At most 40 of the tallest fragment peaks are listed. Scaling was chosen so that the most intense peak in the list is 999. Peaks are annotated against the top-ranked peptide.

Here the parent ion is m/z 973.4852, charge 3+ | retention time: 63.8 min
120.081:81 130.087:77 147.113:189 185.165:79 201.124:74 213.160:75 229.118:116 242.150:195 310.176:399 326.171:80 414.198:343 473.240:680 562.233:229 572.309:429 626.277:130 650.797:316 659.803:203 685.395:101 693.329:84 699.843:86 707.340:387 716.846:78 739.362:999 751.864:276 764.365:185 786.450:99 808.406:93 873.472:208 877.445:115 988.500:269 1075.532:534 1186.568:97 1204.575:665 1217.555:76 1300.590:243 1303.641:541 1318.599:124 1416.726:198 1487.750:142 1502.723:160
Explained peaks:
ion	m/z
y1 +K	147.113
y2 +Y	310.176
y3 +Y	473.240
y4 +V	572.309
y5 +I	685.395
y7 +ST	873.472
y8 +D	988.500
y9 +S	1075.532
y10 +E	1204.575
y11 +V	1303.641
y12 +I	1416.726
b2 +LQ	242.150
b4 +GD	414.198
b6 +PD	626.277
b7 +L	739.362
b11	1217.555
b12 +T	1318.599
b14 +LA	1502.723
y1-NH3	130.087
y10-H2O	1186.568
b12-H2O	1300.590
int. IV-CO	185.165
int. DL-CO	201.124
int. IV	213.160
int. DL	229.118
int. PDL	326.171
int. PM[+15.9949]SFTL	693.329
imm. F	120.081
Top hit: LQGDPDLPM[+15.9949]SFTLAIVESDSTIVYYK
ID confidence: 99%
Modifications: oxidation on M9
Chemical formula: C132H204N28O44S
Theoretical neutral mass: 2917.4307 Da
Error: +1.1 ppm
From protein: tRNA-splicing endonuclease subunit Sen15 (TSEN15, Q8WW01)
Location: 129-154
Protein's organism: Homo sapiens
Order not fixed by the main ion series: L1-Q2, G3-D4, P5-D6, P8-F11, L13-A14, S20-T21

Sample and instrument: The analysed material came from Homo sapiens. Cleaved with trypsin. The experiment used HCD for fragmentation.